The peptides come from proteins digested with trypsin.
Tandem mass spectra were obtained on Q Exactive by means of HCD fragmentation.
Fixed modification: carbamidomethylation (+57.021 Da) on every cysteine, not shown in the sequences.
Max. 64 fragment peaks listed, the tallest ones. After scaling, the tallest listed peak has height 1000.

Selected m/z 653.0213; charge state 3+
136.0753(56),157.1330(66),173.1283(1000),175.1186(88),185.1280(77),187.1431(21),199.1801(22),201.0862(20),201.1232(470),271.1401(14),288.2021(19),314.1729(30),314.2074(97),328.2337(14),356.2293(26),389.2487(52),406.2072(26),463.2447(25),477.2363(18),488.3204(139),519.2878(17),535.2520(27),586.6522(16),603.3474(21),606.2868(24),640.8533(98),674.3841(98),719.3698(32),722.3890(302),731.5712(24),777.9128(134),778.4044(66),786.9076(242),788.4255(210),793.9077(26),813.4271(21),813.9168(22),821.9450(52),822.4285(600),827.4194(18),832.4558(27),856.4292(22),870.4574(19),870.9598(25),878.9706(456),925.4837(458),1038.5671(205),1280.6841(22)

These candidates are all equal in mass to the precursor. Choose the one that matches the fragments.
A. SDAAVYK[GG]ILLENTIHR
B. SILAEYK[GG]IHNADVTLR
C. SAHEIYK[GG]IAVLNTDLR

It's B: SILAEYK[GG]IHNADVTLR.

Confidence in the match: high, 99%
Peak annotations:
175.12: y1
288.20: y2
389.25: y3
488.32: y4
603.35: y5
674.38: y6
788.43: y7
925.48: y8
463.24: y8^2+
1038.57: y9
640.85: y10^2+
722.39: y11^2+
786.91: y12^2+
822.43: y13^2+
878.97: y14^2+
201.12: b2
314.21: b3
777.91: y12-18^2+
778.40: y12-17^2+
813.43: y13-18^2+
813.92: y13-17^2+
870.46: y14-17^2+
173.13: a2
157.13: LA-28 internal
185.13: LA internal
201.09: AE internal
314.17: LAE internal
328.23: K[GG]I-28 internal
356.23: K[GG]I internal
406.21: YK[GG] internal
477.24: LAEY internal
535.25: EYK[GG] internal
606.29: AEYK[GG] internal
136.08: Imm-Y
870.96: y14-17^2+ M+1